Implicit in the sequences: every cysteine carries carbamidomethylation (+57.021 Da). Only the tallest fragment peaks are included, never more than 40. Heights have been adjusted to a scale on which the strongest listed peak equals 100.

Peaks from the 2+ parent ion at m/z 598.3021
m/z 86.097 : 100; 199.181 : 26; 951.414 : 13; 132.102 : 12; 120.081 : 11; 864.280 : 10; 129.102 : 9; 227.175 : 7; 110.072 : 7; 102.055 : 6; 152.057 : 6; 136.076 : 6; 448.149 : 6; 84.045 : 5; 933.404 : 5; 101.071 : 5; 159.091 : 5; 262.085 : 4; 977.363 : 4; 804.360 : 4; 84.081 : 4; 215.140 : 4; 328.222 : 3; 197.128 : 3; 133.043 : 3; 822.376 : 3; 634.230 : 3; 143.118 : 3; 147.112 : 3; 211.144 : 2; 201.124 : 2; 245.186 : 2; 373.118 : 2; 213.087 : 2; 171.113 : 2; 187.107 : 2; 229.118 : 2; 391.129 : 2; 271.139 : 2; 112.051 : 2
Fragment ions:
- 132.102: y1
- 245.186: y2
- 822.376: b8
- 951.414: b9
- 227.175: y2-H2O
- 804.360: b8-H2O
- 933.404: b9-H2O
- 102.055: a1
- 215.140: a2
- 84.045: immonium E-H2O
- 86.097: immonium L/I
- 101.071: immonium Q
- 110.072: immonium H
Sequence: ELQAHGADELL
Est. probability: 0.55
Precursor neutral mass: 1194.590 Da

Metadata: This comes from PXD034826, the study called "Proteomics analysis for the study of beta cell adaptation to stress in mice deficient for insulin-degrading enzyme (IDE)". The origin of the sample is Mus musculus. Recorded for this sample: strain: NOD; material: pancreatic islets. Digestion enzyme: trypsin. MS used: timsTOF. The software merged each recognised isotope cluster into one peak at charge 1.